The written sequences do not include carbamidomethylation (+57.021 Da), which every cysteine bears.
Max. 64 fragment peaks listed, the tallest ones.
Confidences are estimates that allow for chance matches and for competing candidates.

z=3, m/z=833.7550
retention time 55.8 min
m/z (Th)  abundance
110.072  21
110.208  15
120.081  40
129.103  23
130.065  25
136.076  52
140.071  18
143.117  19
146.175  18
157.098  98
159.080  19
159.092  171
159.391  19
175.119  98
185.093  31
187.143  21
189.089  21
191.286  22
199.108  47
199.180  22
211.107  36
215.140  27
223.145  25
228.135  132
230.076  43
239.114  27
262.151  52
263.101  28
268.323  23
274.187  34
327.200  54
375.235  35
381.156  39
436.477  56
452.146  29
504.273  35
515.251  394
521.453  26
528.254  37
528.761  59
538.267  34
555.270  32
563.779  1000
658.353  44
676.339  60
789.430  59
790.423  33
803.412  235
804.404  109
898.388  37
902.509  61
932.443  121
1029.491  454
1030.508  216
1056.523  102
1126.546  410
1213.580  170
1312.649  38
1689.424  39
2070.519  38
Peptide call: [+43.0058]-INVAMICQTLVSPPEGNQEISR
Est. probability: 90%
Other possibilities: none
Molecular formula: C104H175N31O36S2; Precursor mass error: +7.0 ppm; Explained intensity: 59%; Backbone bonds with an ion: 10 of 21; From protein: Ceramide transfer protein (CERT1, Q9Y5P4); Residues: 549-570; Observed mass: 2498.243 Da
Ion assignments:
y10++: 563.78
y9: 1029.49
y10: 1126.55
y9++: 515.25
y11: 1213.58
y8: 932.44
y19-H2O++: 1056.52
y1: 175.12
b1: 157.10
y2: 262.15
y12: 1312.65
y3: 375.24
y4: 504.27
int. SP: 185.09
int. TL: 215.14
a1: 129.10
int. TL-CO: 187.14

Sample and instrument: Organism: Homo sapiens. The peptides result from digestion with trypsin. Note that fragmentation was by HCD.